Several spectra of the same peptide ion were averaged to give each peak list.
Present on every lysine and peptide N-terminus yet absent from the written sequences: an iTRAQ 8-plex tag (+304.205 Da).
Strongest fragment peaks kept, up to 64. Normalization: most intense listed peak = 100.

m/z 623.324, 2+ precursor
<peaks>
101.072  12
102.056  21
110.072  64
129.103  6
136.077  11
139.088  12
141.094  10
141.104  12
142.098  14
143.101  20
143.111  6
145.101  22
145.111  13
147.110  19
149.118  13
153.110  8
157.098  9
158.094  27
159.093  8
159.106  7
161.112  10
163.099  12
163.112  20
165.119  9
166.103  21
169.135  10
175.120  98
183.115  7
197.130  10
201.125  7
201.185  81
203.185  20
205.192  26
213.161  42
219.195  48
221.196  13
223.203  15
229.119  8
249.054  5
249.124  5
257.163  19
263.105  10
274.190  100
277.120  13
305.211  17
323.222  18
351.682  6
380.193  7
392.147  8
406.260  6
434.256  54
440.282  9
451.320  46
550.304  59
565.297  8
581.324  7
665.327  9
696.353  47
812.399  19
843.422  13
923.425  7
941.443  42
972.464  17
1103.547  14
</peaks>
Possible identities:
#1 EFDFEVR (high, 99%)
Theoretical neutral mass: 1244.6344 Da
Matched intensity: 39%
Bonds covered: 6 of 6
Source protein: Serine--tRNA ligase (serS, P0A8L1)
Taxon: Escherichia coli
Marked peaks: 102.056 (immonium E) | 158.094 (y1-NH3) | 175.120 (y1) | 257.163 (y2-NH3) | 274.190 (y2) | 305.211 (intact tag) | 392.147 (DFE internal) | 406.260 (a1) | 434.256 (b1) | 550.304 (y4) | 581.324 (b2) | 665.327 (y5) | 696.353 (b3) | 812.399 (y6) | 843.422 (b4) | 972.464 (b5)

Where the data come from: The sample was obtained from Escherichia coli. The spectra were recorded with HCD fragmentation.